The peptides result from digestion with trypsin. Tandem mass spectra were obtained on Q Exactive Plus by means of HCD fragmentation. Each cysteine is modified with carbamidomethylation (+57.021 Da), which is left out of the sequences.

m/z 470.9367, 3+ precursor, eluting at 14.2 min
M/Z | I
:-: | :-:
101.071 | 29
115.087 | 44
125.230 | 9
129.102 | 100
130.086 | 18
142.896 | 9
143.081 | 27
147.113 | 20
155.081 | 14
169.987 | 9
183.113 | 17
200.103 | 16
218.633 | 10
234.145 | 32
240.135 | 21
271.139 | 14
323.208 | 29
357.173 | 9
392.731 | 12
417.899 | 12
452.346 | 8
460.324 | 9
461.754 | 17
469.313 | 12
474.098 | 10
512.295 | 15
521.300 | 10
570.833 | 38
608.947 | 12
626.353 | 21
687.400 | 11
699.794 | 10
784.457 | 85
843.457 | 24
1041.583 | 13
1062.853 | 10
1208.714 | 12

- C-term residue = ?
  Lysine, K.

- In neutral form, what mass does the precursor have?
  1409.788 Da; that is (m/z − 1.00728) times 3.

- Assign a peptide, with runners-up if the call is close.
  AAQVEKPPKVESK
Confidence: 0.99

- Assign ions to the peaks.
  147.113 y1, 234.145 y2, 687.400 y6, 784.457 y7, 392.731 y7²⁺, 1041.583 y9, 521.300 y9²⁺, 570.833 y10²⁺, 143.081 b2, 271.139 b3, 129.102 y1-H2O, 130.086 y1-NH3, 512.295 y9-H2O²⁺, 626.353 y11-NH3²⁺, 115.087 a2, 200.103 internal AQ, 323.208 internal KPP, 357.173 internal QVE, 101.071 Imm-Q

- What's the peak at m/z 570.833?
  m/z 570.833 is identified as y10²⁺, representing the last 10 residues (VEKPPKVESK), charge 2+.